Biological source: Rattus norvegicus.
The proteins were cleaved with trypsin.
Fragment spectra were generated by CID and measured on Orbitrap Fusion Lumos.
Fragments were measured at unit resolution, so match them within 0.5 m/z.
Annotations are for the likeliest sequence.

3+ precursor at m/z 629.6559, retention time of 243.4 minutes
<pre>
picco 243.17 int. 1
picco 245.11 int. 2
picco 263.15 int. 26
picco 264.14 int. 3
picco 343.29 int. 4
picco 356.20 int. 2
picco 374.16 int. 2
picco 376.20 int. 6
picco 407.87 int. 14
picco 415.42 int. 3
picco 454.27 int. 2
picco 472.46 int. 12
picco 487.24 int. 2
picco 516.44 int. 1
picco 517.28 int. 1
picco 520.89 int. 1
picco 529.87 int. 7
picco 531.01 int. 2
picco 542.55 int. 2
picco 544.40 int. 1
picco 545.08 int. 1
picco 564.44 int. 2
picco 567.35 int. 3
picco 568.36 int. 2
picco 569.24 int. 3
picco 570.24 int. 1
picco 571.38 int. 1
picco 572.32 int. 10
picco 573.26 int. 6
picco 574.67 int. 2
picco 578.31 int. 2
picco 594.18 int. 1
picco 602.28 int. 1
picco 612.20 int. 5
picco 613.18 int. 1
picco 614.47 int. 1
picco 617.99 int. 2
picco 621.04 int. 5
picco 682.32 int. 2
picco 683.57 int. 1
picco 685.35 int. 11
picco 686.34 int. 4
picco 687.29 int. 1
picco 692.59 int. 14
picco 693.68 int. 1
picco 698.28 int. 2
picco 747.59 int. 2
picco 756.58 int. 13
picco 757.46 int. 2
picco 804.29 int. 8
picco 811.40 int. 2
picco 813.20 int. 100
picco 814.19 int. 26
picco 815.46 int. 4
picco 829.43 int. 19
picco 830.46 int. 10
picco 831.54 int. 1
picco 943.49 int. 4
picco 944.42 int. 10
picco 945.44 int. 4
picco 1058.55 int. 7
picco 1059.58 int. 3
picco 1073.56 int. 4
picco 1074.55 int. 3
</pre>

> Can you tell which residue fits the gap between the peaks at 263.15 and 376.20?
The observed gap, 113.05, agrees with the residue mass of leucine or isoleucine (L/I), 113.08.

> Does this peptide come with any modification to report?
Yes, the following: a TMT 6/10/11-plex tag on the N-terminus.

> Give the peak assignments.
  263.15 y2 +PF
  376.20 y3 +L
  829.43 y7
  944.42 y8 +D
  1073.56 y9 +E
  572.32 b3 +[TMT6plex]-DVQ
  685.35 b4 +L
  407.87 b5++ +E
  943.49 b6 +E
  472.46 b6++
  1058.55 b7 +D
  529.87 b7++
  578.31 b8++ +P
  692.59 b10++ +DL
  756.58 b11++ +Q
  813.20 b12++ +L
  487.24 y4-NH3
  569.24 b8-H2O++
  686.34 b4 isotope
  830.46 y7 isotope
  945.44 y8 isotope
  1059.58 b7 isotope
  1074.55 y9 isotope

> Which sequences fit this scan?
[TMT6plex]-DVQLEEDPDLQLPF
Confidence: 0.99
Next best: -

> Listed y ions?
y2, y3, y7, y8 and y9.

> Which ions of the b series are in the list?
b3, b4, b5, b6, b7, b8, b10, b11 and b12.